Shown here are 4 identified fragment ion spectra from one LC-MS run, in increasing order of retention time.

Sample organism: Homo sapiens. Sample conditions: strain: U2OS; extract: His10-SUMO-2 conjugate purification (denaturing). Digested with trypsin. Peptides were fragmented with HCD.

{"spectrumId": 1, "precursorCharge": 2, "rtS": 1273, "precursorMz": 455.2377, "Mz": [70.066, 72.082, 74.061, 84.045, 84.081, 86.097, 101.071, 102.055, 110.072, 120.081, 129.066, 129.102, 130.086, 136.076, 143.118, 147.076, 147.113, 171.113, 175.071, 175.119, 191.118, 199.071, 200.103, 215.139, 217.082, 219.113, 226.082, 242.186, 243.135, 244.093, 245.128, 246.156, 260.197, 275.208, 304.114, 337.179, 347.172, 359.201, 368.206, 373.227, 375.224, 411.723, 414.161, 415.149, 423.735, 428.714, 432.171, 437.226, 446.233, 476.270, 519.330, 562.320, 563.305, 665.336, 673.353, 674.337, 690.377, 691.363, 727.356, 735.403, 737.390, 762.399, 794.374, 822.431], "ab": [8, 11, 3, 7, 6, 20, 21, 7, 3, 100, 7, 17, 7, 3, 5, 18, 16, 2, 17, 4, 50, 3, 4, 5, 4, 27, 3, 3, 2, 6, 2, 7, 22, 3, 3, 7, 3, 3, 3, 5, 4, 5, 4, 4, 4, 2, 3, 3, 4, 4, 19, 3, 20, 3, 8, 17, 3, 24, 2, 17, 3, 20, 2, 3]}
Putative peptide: FAQSTN(+0.98)LK - 99%
Peak annotations: 120.081 is immonium F, 191.118 is a2, 219.113 is b2, 691.363 is y6, 260.197 is y2, 101.071 is immonium Q, 762.399 is y7, 563.305 is y5, 86.097 is immonium L/I, 129.102 is y1-H2O, 674.337 is y6-NH3, 147.113 is y1, 673.353 is y6-H2O, 84.045 is immonium Q-NH3, 130.086 is y1-NH3, 337.179 is y6-H2O(2+), 84.081 is immonium K-NH3, 446.233 is parent-H2O(2+), 217.082 is int(TN(+0.98)), 476.270 is y4, 375.224 is y3, 200.103 is int(AQ), 199.071 is int(TN(+0.98)-H2O), 432.171 is int(QSTN(+0.98)), 304.114 is int(STN(+0.98)), 74.061 is immonium T, 242.186 is y2-H2O, 347.172 is b3

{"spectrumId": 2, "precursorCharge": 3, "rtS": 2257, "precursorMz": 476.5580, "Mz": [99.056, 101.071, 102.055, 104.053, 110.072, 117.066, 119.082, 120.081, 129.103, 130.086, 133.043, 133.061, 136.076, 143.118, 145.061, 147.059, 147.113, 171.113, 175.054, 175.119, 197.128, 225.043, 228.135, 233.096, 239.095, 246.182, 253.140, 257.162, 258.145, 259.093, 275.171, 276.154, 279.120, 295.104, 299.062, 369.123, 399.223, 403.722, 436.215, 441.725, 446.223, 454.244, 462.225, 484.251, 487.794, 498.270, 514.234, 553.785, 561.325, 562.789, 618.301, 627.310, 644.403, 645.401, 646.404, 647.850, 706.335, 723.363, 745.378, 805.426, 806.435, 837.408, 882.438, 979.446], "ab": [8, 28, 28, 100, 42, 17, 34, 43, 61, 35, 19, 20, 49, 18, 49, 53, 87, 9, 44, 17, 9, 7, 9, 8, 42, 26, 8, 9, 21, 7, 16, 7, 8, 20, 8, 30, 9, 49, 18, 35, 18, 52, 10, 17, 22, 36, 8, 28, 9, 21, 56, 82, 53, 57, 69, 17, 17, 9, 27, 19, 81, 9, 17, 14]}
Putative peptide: (+43.01)-MEELHNQEVQK - 99%
Peak annotations: 104.053 is immonium M, 147.113 is y1, 627.310 is y10(2+), 129.103 is y1-H2O, 618.301 is y10-H2O(2+), 147.059 is a1, 175.054 is b1, 110.072 is immonium H, 498.270 is y8(2+), 441.725 is y7(2+), 130.086 is y1-NH3, 102.055 is immonium E, 101.071 is immonium Q, 553.785 is y9-H2O(2+), 745.378 is y6, 258.145 is y2-NH3, 562.789 is y9(2+), 882.438 is y7, 275.171 is y2, 257.162 is y2-H2O

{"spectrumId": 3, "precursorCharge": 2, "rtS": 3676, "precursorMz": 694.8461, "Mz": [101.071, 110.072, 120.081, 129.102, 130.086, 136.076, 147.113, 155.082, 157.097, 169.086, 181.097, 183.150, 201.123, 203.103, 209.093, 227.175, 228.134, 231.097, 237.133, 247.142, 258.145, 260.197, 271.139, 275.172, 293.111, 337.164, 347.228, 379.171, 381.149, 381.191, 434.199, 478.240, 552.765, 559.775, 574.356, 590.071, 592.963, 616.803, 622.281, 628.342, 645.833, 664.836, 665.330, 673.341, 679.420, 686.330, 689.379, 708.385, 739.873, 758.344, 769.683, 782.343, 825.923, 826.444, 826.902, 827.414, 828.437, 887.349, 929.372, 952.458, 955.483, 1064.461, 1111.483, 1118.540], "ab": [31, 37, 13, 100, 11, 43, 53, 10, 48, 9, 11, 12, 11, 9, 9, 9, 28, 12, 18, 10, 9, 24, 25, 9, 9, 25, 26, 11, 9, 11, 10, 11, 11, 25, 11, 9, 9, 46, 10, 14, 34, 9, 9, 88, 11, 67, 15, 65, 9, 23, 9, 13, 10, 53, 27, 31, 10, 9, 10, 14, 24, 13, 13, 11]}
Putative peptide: (+43.01)-LNYEHDNISLK - 99%
Peak annotations: 129.102 is a1, 686.330 is parent-NH3(2+), 147.113 is y1, 826.444 is y7, 157.097 is b1, 616.803 is y10(2+), 136.076 is immonium Y, 110.072 is immonium H, 228.134 is int(NI), 347.228 is y3, 559.775 is y9(2+), 271.139 is b2, 260.197 is y2, 955.483 is y8, 689.379 is y6, 1111.483 is b9-H2O, 574.356 is y5, 478.240 is y8(2+), 130.086 is y1-NH3, 1118.540 is y9, 201.123 is int(IS), 434.199 is b3, 929.372 is b7, 293.111 is int(YE)

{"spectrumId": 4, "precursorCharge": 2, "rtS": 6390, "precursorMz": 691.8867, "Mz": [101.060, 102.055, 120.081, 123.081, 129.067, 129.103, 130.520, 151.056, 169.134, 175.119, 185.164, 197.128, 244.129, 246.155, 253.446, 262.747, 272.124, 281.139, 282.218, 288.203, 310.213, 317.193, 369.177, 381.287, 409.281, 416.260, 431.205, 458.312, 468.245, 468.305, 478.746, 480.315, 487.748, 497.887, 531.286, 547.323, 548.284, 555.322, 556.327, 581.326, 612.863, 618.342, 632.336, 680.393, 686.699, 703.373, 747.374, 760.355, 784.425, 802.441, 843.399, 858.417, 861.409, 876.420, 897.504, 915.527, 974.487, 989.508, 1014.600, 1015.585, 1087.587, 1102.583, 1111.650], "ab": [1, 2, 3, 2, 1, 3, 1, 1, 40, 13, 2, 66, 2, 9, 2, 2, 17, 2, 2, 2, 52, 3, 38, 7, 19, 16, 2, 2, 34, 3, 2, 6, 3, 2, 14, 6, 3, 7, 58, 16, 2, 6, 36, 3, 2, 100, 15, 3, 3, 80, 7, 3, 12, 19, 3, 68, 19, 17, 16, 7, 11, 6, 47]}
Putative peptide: (+43.01)-DIPVLVATDVAAR - 99%
Peak annotations: 703.373 is y7, 802.441 is y8, 915.527 is y9, 197.128 is int(PV), 556.327 is y11(2+), 310.213 is int(IPV), 1111.650 is y11, 169.134 is int(PV-CO), 369.177 is b3, 632.336 is y6, 468.245 is b4, 409.281 is int(PVLV), 272.124 is b2, 581.326 is b5, 416.260 is y4, 1014.600 is y10, 531.286 is y5, 175.119 is y1, 246.155 is y2, 480.315 is int(PVLVA), 547.323 is y11-H2O(2+), 680.393 is b6, 784.425 is y8-H2O, 317.193 is y3, 244.129 is a2, 612.863 is y12(2+)
Apparently also in the isolation window: DRYLPDTLLLEEC(+57.02)GLLR/3 at m/z 692.70, with 288.203 is y2, 548.284 is b4, 618.342 is y5, 861.409 is b7, 876.420 is y7, 974.487 is b8, 989.508 is y8